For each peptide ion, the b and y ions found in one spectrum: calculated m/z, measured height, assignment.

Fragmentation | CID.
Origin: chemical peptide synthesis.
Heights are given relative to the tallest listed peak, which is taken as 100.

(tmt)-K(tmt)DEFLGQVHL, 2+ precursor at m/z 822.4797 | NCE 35
269.161 = 10 (y2+);
368.229 = 3 (y3+);
546.329 = 5 (b5++);
553.309 = 5 (y5+);
574.839 = 5 (b6++);
587.428 = 4 (b1+);
638.869 = 82 (b7++);
666.393 = 6 (y6+);
688.403 = 64 (b8++);
702.455 = 29 (b2+);
756.932 = 100 (b9++);
813.462 = 14 (y7+);
831.498 = 4 (b3+);
942.504 = 10 (y8+);
978.566 = 7 (b4+);
1057.531 = 2 (y9+);
1091.650 = 12 (b5+);
1148.672 = 6 (b6+);
1276.730 = 22 (b7+);
1375.799 = 44 (b8+)

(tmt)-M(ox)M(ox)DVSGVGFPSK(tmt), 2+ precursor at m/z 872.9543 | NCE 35
376.276 = 21 (y1+);
377.206 = 7 (b1+);
463.308 = 7 (y2+);
524.241 = 4 (b2+);
560.361 = 100 (y3+);
639.268 = 29 (b3+);
707.429 = 18 (y4+);
738.336 = 14 (b4+);
764.450 = 57 (y5+);
825.368 = 11 (b5+);
863.519 = 21 (y6+);
920.540 = 21 (y7+);
981.458 = 25 (b7+);
1007.572 = 32 (y8+);
1038.480 = 11 (b8+);
1106.641 = 71 (y9+);
1185.548 = 39 (b9+);
1221.668 = 11 (y10+);
1368.703 = 4 (y11+);
1369.633 = 7 (b11+)

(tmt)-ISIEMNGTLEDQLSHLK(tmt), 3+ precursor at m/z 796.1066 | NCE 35
245.184 = 1 (y2++);
313.713 = 14 (y3++);
343.254 = 18 (b1+);
357.229 = 13 (y4++);
376.276 = 97 (y1+);
413.771 = 6 (y5++);
430.286 = 11 (b2+);
477.800 = 17 (y6++);
489.360 = 81 (y2+);
535.314 = 19 (y7++);
543.370 = 12 (b3+);
599.835 = 5 (y8++);
626.419 = 70 (y3+);
656.377 = 11 (y9++);
672.413 = 43 (b4+);
706.901 = 44 (y10++);
713.451 = 100 (y4+);
735.412 = 10 (y11++);
792.433 = 2 (y12++);
803.453 = 18 (b5+);
826.535 = 39 (y5+);
857.953 = 18 (y13++);
917.496 = 19 (b6+);
922.475 = 14 (y14++);
949.480 = 45 (b15++);
954.593 = 9 (y6+);
974.518 = 15 (b7+);
979.017 = 10 (y15++);
1006.022 = 58 (b16++);
1022.533 = 34 (y16++);
1069.620 = 20 (y7+);
1075.566 = 39 (b8+);
1188.650 = 31 (b9+);
1198.663 = 13 (y8+);
1311.747 = 6 (y9+);
1317.692 = 21 (b10+);
1412.795 = 1 (y10+);
1432.719 = 47 (b11+);
1560.778 = 11 (b12+);
1583.859 = 2 (y12+);
1673.862 = 9 (b13+);
1760.894 = 10 (b14+)

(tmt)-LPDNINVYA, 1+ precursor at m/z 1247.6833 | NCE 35
440.307 = 5 (b2+);
555.334 = 46 (b3+);
669.377 = 17 (b4+);
782.461 = 27 (b5+);
896.504 = 62 (b6+);
905.436 = 22 (y8+);
995.572 = 100 (b7+);
1158.636 = 66 (b8+)

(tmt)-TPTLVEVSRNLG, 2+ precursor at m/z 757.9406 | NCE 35
303.166 = 11 (y3+);
331.218 = 28 (b1+);
459.267 = 2 (y4+);
529.318 = 5 (b3+);
546.299 = 7 (y5+);
592.835 = 6 (y11++);
606.861 = 23 (b9++);
642.402 = 17 (b4+);
645.368 = 26 (y6+);
663.883 = 34 (b10++);
720.425 = 46 (b11++);
741.471 = 14 (b5+);
774.410 = 12 (y7+);
870.513 = 28 (b6+);
873.479 = 14 (y8+);
969.582 = 12 (b7+);
986.563 = 7 (y9+);
1056.614 = 4 (b8+);
1087.611 = 4 (y10+);
1184.663 = 100 (y11+)

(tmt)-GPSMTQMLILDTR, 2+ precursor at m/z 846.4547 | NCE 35
276.167 = 44 (y2+);
287.192 = 4 (b1+);
391.194 = 2 (y3+);
471.276 = 5 (b3+);
504.278 = 4 (y4+);
545.800 = 2 (y9++);
602.317 = 9 (b4+);
617.362 = 4 (y5+);
703.365 = 6 (b5+);
730.446 = 5 (y6+);
831.423 = 14 (b6+);
861.486 = 4 (y7+);
962.464 = 15 (b7+);
989.545 = 4 (y8+);
1075.548 = 20 (b8+);
1090.593 = 10 (y9+);
1188.632 = 20 (b9+);
1221.633 = 3 (y10+);
1301.716 = 10 (b10+);
1308.665 = 1 (y11+);
1405.718 = 12 (y12+);
1416.743 = 100 (b11+);
1517.791 = 5 (b12+)

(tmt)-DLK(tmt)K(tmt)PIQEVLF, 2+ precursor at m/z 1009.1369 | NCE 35
345.197 = 7 (b1+);
458.281 = 2 (b2+);
635.340 = 2 (y5+);
691.971 = 16 (b6++);
748.424 = 2 (y6+);
756.000 = 27 (b7++);
780.500 = 3 (y9++);
815.539 = 8 (b3+);
820.521 = 63 (b8++);
837.042 = 34 (y10++);
845.477 = 5 (y7+);
870.055 = 72 (b9++);
926.597 = 100 (b10++);
1172.797 = 10 (b4+);
1202.735 = 5 (y8+);
1382.934 = 3 (b6+);
1510.992 = 1 (b7+);
1559.993 = 1 (y9+);
1673.077 = 4 (y10+)

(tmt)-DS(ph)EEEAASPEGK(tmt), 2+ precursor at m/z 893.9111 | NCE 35
345.197 = 23 (b1+);
376.276 = 6 (y1+);
433.297 = 40 (y2+);
512.195 = 6 (b2+);
562.340 = 5 (y3+);
641.238 = 9 (b3+);
659.393 = 100 (y4+);
721.816 = 2 (y11++);
746.425 = 67 (y5+);
770.281 = 25 (b4+);
817.462 = 47 (y6+);
888.499 = 2 (y7+);
899.323 = 7 (b5+);
970.360 = 27 (b6+);
1017.541 = 24 (y8+);
1041.397 = 44 (b7+);
1128.430 = 11 (b8+);
1146.584 = 17 (y9+);
1225.482 = 2 (b9+);
1275.627 = 20 (y10+);
1354.525 = 14 (b10+);
1411.546 = 2 (b11+);
1442.625 = 10 (y11+)

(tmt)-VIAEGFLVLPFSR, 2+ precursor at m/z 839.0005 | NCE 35
262.151 = 3 (y2+);
329.239 = 100 (b1+);
409.219 = 3 (y3+);
442.323 = 82 (b2+);
489.792 = 20 (y8++);
506.272 = 80 (y4+);
513.360 = 57 (b3+);
619.356 = 52 (y5+);
642.402 = 82 (b4+);
674.885 = 2 (y12++);
699.424 = 45 (b5+);
718.425 = 31 (y6+);
831.509 = 14 (y7+);
846.492 = 48 (b6+);
959.576 = 62 (b7+);
978.577 = 14 (y8+);
1035.599 = 75 (y9+);
1058.645 = 69 (b8+);
1164.641 = 26 (y10+);
1171.729 = 40 (b9+);
1235.678 = 43 (y11+);
1348.762 = 37 (y12+);
1502.882 = 5 (b12+)

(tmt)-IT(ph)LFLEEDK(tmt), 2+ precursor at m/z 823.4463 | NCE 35
343.254 = 12 (b1+);
375.198 = 3 (y4++);
376.276 = 54 (y1+);
491.303 = 14 (y2+);
524.268 = 10 (b2+);
620.345 = 22 (y3+);
637.352 = 11 (b3+);
749.388 = 29 (y4+);
784.421 = 29 (b4+);
862.472 = 43 (y5+);
897.505 = 16 (b5+);
1009.540 = 70 (y6+);
1026.547 = 12 (b6+);
1122.624 = 100 (y7+);
1155.590 = 8 (b7+);
1270.617 = 24 (b8+);
1303.638 = 4 (y8+)

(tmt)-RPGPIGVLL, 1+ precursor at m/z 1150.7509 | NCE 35
344.254 = 25 (y3+);
386.271 = 28 (b1+);
401.276 = 1 (y4+);
483.324 = 1 (b2+);
540.346 = 6 (b3+);
611.413 = 6 (y6+);
637.398 = 3 (b4+);
668.434 = 2 (y7+);
750.482 = 5 (b5+);
765.487 = 100 (y8+);
807.504 = 9 (b6+);
906.572 = 23 (b7+);
1019.656 = 97 (b8+)